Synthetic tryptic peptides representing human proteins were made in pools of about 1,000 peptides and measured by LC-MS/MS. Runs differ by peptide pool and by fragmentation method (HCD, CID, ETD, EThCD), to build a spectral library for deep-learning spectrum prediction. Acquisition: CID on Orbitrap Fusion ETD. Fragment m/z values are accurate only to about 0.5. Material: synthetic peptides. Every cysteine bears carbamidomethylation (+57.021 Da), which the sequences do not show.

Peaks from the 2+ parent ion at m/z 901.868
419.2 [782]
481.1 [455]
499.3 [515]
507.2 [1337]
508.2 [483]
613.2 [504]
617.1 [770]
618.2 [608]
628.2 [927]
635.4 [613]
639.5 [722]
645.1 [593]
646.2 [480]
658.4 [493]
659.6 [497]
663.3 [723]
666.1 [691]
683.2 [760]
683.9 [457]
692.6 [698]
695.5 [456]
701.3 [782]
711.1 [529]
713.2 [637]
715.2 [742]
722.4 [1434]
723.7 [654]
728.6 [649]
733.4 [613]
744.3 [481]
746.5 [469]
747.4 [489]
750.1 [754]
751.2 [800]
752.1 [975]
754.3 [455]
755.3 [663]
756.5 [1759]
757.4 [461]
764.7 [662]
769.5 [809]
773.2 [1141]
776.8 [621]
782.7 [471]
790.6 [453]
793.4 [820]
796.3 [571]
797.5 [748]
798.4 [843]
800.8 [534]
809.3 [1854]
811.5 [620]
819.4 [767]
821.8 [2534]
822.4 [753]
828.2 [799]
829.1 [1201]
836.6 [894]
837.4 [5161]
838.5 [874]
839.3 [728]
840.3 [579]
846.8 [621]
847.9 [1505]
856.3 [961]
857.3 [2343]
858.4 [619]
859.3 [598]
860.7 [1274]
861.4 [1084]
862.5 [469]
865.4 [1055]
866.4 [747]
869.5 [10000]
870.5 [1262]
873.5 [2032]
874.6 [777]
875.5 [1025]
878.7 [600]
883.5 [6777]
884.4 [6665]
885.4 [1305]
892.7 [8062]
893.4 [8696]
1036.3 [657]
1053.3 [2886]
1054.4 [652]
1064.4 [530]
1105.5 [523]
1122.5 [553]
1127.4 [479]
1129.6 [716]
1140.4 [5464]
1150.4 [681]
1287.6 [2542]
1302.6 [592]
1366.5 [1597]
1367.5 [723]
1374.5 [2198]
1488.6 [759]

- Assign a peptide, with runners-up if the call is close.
  CPGNSFSCGNSQCVTK, 99%

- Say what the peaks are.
  y4 = 507.2 | y4+i = 508.2 | b6-H2O = 645.1 | b6 = 663.3 | y6 = 722.4 | y14(2+) = 773.2 | y15(2+) = 821.8 | parent-H2O(2+) = 892.7 | y8 = 893.4 | y9-NH3 = 1036.3 | y9 = 1053.3 | y9+i = 1054.4 | y10-H2O = 1122.5 | y10 = 1140.4 | b11-H2O = 1150.4 | y11 = 1287.6 | y12 = 1374.5 | y13 = 1488.6

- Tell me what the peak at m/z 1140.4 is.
  Ion: y10. m/z: 1140.4. Corresponds to the last 10 residues (SCGNSQCVTK), charge 1+.